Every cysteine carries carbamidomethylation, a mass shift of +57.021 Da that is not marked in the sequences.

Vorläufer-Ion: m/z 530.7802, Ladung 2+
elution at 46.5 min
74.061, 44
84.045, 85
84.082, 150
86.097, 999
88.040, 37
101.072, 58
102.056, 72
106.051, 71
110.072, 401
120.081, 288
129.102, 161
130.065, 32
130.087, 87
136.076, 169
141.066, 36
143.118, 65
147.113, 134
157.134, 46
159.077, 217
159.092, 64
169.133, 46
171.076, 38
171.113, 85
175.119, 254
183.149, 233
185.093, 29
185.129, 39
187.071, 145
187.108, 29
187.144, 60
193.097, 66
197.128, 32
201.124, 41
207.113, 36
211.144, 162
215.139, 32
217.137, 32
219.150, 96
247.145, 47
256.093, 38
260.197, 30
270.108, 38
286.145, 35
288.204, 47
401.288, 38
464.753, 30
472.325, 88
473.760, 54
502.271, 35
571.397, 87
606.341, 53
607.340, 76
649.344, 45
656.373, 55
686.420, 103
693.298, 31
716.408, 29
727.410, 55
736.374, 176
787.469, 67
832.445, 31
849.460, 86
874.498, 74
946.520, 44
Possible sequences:
1. DASTDVALLR - very likely, 90%
Molecular formula: C44H77N13O17
Error: -9.6 ppm
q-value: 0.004
Source protein: Periplasmic serine protease, DO/DeqQ family (MXAN_4330, Q1D4B9)
Neutral mass: 1059.546 Da
What each peak is: 175.12 -> y(1), 288.20 -> y(2), 401.29 -> y(3), 472.33 -> y(4), 571.40 -> y(5), 686.42 -> y(6), 787.47 -> y(7), 874.50 -> y(8), 187.07 -> b(2), 256.09 -> b(3)-H2O, 88.04 -> a(1), 159.08 -> a(2), 74.06 -> immonium T, 86.10 -> immonium L/I

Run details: The specimen is from Myxococcus xanthus DK 1622. Experimental condition: strain: DK1622 derivative. The proteins had been digested by trypsin. The instrument in this experiment was Q Exactive.